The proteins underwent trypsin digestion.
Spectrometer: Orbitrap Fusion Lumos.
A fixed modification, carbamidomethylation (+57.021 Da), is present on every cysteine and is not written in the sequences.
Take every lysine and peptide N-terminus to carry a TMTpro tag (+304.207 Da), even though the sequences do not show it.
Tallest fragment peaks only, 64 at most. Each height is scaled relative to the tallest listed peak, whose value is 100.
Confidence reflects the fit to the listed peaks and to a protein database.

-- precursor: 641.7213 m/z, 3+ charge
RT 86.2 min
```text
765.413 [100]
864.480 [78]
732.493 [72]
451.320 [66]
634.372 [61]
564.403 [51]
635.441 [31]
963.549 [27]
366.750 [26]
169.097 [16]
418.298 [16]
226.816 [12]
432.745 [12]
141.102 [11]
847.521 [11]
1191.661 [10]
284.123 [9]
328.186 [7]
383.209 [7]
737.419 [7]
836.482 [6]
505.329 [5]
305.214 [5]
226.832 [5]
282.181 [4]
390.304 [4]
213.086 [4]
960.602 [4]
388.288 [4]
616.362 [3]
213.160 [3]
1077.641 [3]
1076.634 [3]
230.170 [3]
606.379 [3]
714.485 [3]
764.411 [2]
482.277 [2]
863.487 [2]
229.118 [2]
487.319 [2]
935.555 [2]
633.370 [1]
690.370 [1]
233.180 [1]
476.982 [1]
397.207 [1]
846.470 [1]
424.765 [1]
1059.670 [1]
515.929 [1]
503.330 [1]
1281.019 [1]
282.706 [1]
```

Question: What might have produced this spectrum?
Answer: ISEMVVLDPALK (confidence 99%)

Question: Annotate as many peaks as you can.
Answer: y1 (451.32); y2 (564.40); y2^2+ (282.71); y3 (635.44); y4 (732.49); y4^2+ (366.75); y5 (847.52); y6 (960.60); y7 (1059.67); b1 (418.30); b2 (505.33); b3 (634.37); b4 (765.41); b5 (864.48); b6 (963.55); b7 (1076.63); b8 (1191.66); y4-H2O (714.49); b2-H2O (487.32); b3-H2O (616.36); b5-H2O (846.47); a1 (390.30); a3 (606.38); a4 (737.42); a5 (836.48); a6 (935.56); internal PA-CO (141.10); internal PA (169.10); internal DP (213.09); internal VL (213.16); internal LD (229.12); internal PAL (282.18); internal DPA (284.12); internal VLD (328.19); internal LDPA (397.21); tag ion (305.21); b7 iso1 (1077.64)

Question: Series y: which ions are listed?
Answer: y1, y2, y3, y4, y5, y6 and y7.

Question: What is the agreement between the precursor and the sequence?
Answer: Calculated m/z: 641.7209; error: +0.7 ppm.

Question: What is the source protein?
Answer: DUF2796 domain-containing protein (Bd1110, Q6MNX0), residues 79 to 90.